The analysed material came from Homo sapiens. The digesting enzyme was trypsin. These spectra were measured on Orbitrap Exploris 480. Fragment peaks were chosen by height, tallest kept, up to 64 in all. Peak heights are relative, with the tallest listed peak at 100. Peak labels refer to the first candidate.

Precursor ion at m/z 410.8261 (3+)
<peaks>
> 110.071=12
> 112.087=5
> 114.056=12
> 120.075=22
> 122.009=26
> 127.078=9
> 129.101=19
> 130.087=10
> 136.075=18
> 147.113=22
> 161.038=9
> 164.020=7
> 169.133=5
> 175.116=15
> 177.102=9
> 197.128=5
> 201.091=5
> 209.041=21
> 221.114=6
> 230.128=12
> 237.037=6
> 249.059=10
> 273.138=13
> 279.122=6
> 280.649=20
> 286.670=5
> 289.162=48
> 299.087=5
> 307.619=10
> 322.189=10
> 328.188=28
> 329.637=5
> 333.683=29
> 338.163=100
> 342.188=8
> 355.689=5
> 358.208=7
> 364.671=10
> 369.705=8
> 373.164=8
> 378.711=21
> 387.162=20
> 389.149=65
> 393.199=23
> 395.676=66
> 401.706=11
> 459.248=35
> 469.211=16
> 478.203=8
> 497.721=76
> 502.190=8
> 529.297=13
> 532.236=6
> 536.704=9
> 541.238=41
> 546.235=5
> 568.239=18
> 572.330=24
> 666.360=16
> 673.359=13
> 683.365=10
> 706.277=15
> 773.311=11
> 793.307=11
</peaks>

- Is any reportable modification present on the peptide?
  Yes, the peptide carries methylthio (MMTS) blocking on C1 and deamidation on N5.

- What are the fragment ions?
  289.162 y2 +NR; 280.649 y4++ +RD; 338.163 y5++ +D; 395.676 y6++ +N[Deamidated]; 469.211 y7++ +F; 497.721 y8++ +G; 541.238 y9++ +S; 237.037 b2 +C[Methylthio]S; 387.162 y3-NH3; 773.311 y6-NH3; 532.236 y9-H2O++; 122.009 a1; 209.041 a2; 502.190 int(N[Deamidated]DRD); 112.087 imm R-NH3

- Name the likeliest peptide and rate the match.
  C[Methylthio]SGFN[Deamidated]DRDNR (confidence 0.99)